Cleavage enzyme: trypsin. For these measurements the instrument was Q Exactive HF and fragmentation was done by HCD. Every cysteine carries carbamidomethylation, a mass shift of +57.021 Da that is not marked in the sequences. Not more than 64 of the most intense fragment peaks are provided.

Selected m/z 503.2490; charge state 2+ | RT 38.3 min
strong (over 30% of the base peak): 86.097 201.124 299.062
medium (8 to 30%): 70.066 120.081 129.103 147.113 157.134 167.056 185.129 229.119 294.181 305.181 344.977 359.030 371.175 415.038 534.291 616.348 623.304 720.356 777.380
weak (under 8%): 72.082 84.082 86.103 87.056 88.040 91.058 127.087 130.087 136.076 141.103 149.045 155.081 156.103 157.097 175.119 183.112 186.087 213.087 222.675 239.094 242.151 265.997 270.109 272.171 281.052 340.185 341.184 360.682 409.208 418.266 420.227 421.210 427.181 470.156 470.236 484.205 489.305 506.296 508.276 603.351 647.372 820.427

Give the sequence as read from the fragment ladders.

Precursor record: m/z 503.2490 | charge 2+ | neutral mass 1004.483 Da.

Stepping through the y ions from the C-terminus, beginning from water plus a proton (19.018):
y1 147.113: +128.095 = K
y2 294.181: +147.068 = F
y3 409.208: +115.027 = D
y4 508.276: +99.068 = V
y5 623.304: +115.028 = D
y6 720.356: +97.052 = P
y7 777.380: +57.024 = G
End of the y ladder to MH+: 228.11 = maybe D + L/I, or E + V, or M + P; order not shown

Partial sequence: [228.11 Da]GPDVDFK.

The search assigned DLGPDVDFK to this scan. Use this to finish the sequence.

228.11 = DL (calculated 228.111)
Its calculated mass is 1004.481 Da, and the precursor gives 1004.483.

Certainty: 0.99
Peaks accounted for: 201.124: a2, 86.097: imm. L/I, 777.380: y7, 294.181: y2, 120.081: imm. F, 229.119: b2, 129.103: y1-H2O, 147.113: y1, 70.066: imm. P, 720.356: y6, 623.304: y5, 427.181: int(PDVD), 270.109: int(GPD), 360.682: y6^2, 130.087: y1-NH3, 508.276: y4, 409.208: y3, 72.082: imm. V, 84.082: imm. K-NH3, 127.087: int(GP-CO), 88.040: a1, 155.081: int(GP), 213.087: int(PD)